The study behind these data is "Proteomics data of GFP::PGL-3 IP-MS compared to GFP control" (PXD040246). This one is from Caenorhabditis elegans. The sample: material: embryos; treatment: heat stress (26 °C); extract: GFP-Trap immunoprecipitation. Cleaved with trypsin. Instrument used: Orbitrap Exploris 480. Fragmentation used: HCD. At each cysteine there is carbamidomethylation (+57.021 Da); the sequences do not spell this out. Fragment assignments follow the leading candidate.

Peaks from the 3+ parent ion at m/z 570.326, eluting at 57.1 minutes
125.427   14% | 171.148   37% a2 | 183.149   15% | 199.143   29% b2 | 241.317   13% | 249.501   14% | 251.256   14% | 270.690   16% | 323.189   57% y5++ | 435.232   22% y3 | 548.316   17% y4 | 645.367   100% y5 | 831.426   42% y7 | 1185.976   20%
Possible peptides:
* VVLPLNELGEPIYPR [90%]
Modified residues: none; Share of listed intensity explained: 74%; Backbone bonds with an ion: 5 of 14; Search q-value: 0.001; Protein: Uncharacterized protein (CELE_Y39A3CL.7, Q965X1); Location: 209-223; Organism: Caenorhabditis elegans; Precursor neutral mass: 1707.956 Da